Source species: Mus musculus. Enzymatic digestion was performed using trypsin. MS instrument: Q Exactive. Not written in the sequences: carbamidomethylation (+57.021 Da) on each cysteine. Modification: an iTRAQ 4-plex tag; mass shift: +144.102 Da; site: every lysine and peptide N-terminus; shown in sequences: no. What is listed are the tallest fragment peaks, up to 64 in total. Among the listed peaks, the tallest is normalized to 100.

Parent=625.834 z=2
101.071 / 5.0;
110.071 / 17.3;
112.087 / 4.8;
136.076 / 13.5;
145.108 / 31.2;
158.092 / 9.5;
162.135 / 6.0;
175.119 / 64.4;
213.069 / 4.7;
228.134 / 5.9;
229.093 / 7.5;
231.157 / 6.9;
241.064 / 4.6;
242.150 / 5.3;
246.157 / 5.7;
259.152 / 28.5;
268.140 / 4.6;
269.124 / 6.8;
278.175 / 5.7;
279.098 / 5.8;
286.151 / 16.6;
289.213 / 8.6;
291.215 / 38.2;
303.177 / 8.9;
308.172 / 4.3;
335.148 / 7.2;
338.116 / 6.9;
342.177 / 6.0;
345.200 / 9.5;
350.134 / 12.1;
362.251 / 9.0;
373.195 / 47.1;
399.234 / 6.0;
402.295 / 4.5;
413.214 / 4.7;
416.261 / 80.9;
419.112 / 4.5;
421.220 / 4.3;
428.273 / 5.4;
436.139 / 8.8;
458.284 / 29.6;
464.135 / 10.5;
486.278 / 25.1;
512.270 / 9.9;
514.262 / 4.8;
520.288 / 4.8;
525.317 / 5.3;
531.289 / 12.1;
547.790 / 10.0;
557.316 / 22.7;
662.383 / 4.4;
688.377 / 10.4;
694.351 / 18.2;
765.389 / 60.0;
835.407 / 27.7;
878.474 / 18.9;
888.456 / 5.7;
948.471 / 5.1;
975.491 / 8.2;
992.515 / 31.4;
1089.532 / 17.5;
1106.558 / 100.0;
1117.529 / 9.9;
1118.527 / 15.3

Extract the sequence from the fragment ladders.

A precursor at m/z 625.834 with charge 2+ means a neutral mass of 1249.653 Da.

Starting from water plus a proton (19.018), the y series reads from the C-terminus:
y1 175.119: +156.101 = R
y2 303.177: +128.058 = Q
y3 416.261: +113.084 = L/I
y4 531.289: +115.028 = D
y5 694.351: +163.062 = Y
y6 765.389: +71.038 = A
y7 878.474: +113.085 = L/I
y8 992.515: +114.041 = N
Last y ion to MH+: 258.15 = N with the terminal +144.10

b ladder, starting at 1.007 for a proton, read from the N-terminus:
b1 259.152: +258.145 = N with the terminal +144.10
b2 373.195: +114.043 = N
b3 486.278: +113.083 = L/I
b4 557.316: +71.038 = A
b6 835.407: +278.091 = a gap that fits D + Y, or F + M, or M + M(+15.99) (order open)
MH+ - H2O - last b ion: 397.24 = a gap (residues unknown)

The match is NNIAYDIQR (calculated mass 1249.654 Da). The steps do not tell L from I, so the letters chosen there are not shown by the ladders.

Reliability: confident
Assignments:
immonium Q	101.071
immonium R-NH3	112.087
immonium Y	136.076
cleaved tag	145.108
y1-NH3	158.092
y1	175.119
int(NI)	228.134
a1	231.157
int(IQ)	242.150
b1	259.152
int(YD)	279.098
y2-NH3	286.151
y2	303.177
a2	345.200
int(AYD)	350.134
b2	373.195
y3-NH3	399.234
y3	416.261
a3	458.284
b3	486.278
y4-NH3	514.262
y4	531.289
b4	557.316
y5	694.351
y6	765.389
b6	835.407
y7	878.474
y8-NH3	975.491
y8	992.515